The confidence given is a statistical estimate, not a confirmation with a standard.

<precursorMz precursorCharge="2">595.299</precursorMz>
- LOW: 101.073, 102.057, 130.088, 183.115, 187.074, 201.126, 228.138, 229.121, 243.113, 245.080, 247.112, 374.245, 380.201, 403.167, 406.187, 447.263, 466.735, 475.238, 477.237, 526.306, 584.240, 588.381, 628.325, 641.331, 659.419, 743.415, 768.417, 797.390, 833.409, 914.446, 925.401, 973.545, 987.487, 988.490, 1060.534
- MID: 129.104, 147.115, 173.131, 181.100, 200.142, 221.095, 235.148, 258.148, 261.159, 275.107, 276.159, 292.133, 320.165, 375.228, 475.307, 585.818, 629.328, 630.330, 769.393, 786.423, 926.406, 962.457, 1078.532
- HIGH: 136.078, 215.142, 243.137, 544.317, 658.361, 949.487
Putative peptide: NIEENISNEK
Assignment confidence: good, 90%
Close rivals: none close
Mods: none; Bonds covered: 5 of 9; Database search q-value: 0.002; Measured neutral mass: 1188.583 Da
Identified fragments:
102.06,immonium E
129.10,y1-H2O
130.09,y1-NH3
147.12,y1
200.14,a2
228.14,b2
258.15,y2-H2O
276.16,y2
477.24,y4
833.41,y7
962.46,y8

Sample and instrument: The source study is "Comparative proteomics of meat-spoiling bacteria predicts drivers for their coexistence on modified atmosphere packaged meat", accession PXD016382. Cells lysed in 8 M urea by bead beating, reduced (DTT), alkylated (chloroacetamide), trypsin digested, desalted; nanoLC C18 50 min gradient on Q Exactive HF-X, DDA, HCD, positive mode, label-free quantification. Protease used: trypsin. Mass spectrometer Q Exactive HF-X, fragmentation HCD.